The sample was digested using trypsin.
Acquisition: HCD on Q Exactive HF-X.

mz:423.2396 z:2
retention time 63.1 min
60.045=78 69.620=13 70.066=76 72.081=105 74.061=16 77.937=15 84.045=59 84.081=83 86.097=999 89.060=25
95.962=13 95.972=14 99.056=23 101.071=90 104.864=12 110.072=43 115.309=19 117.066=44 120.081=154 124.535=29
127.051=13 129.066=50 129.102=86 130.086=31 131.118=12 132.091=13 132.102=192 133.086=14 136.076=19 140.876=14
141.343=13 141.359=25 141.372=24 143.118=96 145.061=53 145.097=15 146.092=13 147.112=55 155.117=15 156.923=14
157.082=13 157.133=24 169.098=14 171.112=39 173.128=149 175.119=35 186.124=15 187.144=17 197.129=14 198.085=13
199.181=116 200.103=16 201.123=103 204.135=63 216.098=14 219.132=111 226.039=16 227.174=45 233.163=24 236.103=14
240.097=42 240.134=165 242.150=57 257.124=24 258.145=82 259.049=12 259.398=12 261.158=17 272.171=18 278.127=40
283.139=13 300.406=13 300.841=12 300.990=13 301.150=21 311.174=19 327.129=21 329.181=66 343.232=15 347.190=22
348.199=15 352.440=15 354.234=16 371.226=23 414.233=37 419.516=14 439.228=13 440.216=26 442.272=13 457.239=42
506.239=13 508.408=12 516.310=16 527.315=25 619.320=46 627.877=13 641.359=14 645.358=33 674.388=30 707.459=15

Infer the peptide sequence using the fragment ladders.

Neutral mass 844.465 Da (precursor m/z 423.2396, 2+).

Reading from the C-terminal end, the y series starts at water plus a proton (19.018):
y1 132.102: +113.084 = L/I
y2 219.132: +87.030 = S
y3 347.190: +128.058 = Q
From the final y ion to the whole peptide (MH+): 498.28 = residues not identified by this step

b series (read from the N-terminus; start 1.007, a proton):
b2 145.061: +144.054 = a gap consistent with G + S
b3 258.145: +113.084 = L/I
b4 371.226: +113.081 = L/I

b 371.226 plus y 347.190 differs from the neutral mass plus two protons by 128.06 = Q

Partial sequence: [144.054]LLQQSL. L stands for leucine or isoleucine, which have the same mass.

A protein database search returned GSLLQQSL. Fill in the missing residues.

GS weighs 144.053, for the gap of 144.054.
Whole peptide: calculated 844.465 Da, measured 844.465.

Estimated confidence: 99%
Peak labels: 132.102 -> y1; 219.132 -> y2; 347.190 -> y3; 145.061 -> b2; 258.145 -> b3; 371.226 -> b4; 201.123 -> y2-18; 329.181 -> y3-18; 457.239 -> y4-18; 127.051 -> b2-18; 240.134 -> b3-18; 117.066 -> a2; 343.232 -> a4; 414.233 -> prec-18^2; 198.085 -> int(QS-18); 199.181 -> int(LL-28); 216.098 -> int(QS); 227.174 -> int(LL); 242.150 -> int(LQ); 257.124 -> int(QQ); 60.045 -> imm. S; 84.045 -> imm. Q-17; 86.097 -> imm. L/I; 101.071 -> imm. Q